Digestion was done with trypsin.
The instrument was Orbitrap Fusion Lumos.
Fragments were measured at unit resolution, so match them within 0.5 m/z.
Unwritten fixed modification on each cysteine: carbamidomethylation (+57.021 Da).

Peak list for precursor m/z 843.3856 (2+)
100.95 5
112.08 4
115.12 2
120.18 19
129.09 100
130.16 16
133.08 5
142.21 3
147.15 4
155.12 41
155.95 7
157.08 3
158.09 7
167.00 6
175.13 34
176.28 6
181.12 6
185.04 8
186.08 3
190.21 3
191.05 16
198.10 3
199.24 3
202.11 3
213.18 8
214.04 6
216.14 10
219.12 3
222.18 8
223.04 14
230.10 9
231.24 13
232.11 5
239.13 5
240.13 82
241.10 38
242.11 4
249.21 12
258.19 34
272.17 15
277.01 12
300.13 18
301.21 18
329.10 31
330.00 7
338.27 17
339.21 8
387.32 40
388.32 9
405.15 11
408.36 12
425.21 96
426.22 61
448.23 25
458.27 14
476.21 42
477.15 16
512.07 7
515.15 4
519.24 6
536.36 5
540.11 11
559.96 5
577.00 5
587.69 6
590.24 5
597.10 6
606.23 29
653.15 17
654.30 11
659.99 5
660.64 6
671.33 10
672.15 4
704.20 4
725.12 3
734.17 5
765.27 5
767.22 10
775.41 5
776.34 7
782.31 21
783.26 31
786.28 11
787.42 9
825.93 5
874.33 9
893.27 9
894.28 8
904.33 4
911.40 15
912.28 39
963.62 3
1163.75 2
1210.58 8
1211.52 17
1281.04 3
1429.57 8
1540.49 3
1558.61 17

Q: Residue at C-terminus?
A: Residue: arginine (R).

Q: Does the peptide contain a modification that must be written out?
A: Negative.

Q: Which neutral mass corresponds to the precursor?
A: 1684.757 Da, the result of (m/z minus 1.00728) times 2.

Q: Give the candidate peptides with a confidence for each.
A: KEFAPSDEELDSYR
Certainty: 99%
Lower-ranked matches: none

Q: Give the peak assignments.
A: 120.18 -> imm(F); 158.09 -> y1-NH3+; 175.13 -> y1+; 230.10 -> a2+; 240.13 -> b2-H2O+; 258.19 -> b2+; 338.27 -> y2+; 387.32 -> b3-H2O+; 388.32 -> b3-H2O+ isotope; 405.15 -> b3+; 425.21 -> y3+; 448.23 -> a4+; 458.27 -> b4-H2O+; 476.21 -> b4+; 477.15 -> b4+ isotope; 540.11 -> y4+; 606.23 -> y10++; 765.27 -> y6-NH3+; 775.41 -> b7+; 782.31 -> y6+; 904.33 -> b8+; 911.40 -> y7+; 1210.58 -> y10+

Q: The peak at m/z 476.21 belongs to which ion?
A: The m/z 476.21 peak is b4+, meaning the first 4 residues (KEFA), charge 1+.

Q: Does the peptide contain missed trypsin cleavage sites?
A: 1 (after K1).

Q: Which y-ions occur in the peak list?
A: y1, y2, y3, y4, y6, y7 and y10.